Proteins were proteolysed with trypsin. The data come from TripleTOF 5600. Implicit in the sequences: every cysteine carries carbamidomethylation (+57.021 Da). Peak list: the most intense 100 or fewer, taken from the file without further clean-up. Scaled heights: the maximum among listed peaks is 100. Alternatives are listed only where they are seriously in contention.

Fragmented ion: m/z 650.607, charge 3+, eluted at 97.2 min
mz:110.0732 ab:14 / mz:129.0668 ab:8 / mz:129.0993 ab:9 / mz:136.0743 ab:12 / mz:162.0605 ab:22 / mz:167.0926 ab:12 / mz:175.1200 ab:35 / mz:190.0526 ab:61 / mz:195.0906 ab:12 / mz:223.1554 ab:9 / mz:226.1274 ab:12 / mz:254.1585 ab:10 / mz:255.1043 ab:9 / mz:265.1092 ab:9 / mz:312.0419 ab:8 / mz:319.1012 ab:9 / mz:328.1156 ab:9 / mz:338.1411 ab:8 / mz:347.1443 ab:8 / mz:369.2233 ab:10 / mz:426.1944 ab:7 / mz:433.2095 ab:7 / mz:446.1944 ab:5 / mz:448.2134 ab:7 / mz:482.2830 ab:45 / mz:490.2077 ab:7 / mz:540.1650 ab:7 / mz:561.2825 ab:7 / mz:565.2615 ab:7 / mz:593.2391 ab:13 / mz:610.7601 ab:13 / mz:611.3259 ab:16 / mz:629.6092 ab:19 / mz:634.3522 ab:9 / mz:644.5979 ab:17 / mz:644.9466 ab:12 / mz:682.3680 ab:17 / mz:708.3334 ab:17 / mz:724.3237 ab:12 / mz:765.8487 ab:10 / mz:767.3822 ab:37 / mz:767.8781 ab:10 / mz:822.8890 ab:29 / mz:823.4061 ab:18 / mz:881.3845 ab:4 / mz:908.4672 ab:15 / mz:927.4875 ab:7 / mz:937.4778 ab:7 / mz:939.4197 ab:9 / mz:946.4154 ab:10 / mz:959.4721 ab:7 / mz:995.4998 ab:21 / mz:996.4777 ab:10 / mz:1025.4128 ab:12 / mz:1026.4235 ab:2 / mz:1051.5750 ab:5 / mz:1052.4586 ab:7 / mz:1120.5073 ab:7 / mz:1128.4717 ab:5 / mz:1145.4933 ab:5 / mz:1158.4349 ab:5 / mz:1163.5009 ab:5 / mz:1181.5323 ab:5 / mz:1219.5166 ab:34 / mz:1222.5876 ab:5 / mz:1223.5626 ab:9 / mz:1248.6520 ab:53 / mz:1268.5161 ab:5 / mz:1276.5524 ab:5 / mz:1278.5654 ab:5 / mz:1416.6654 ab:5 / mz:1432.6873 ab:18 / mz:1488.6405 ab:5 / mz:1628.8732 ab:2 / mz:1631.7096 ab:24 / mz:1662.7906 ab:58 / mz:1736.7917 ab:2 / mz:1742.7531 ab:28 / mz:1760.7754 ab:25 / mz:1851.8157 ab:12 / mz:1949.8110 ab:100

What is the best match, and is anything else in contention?
[Acetyl]-M[Oxidation]ETDS[Phospho]PRSPEAEIGHR (98%)

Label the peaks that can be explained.
1949.8110 (p); 190.0526 (b1); 1662.7906 (y15-H3PO4); 1248.6520 (y11); 482.2830 (y4); 767.3822 (y14-H3PO4 2+); 175.1200 (y1); 1742.7531 (y15-H2O); 1760.7754 (y15); 1631.7096 (y14); 162.0605 (a1); 995.4998 (y9); 1432.6873 (y13-H3PO4); 708.3334 (y12 2+); 644.5979 (p-H2O 3+); 682.3680 (y6); 611.3259 (y5); 908.4672 (y8); 110.0732 (Imm-H); 195.0906 (int GH); 167.0926 (int GH-CO); 644.9466 (p-NH3 3+); 765.8487 (y13 2+); 767.8781 (y14-H3PO4 2+ isotope); 319.1012 (b2)

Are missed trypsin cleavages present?
The count is 1, after R7.

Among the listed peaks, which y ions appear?
y1, y4, y5, y6, y8, y9, y11, y12, y13, y14 and y15.

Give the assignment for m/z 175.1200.
mz=175.1200; ion=y1; description=the last residue (R), charge 1+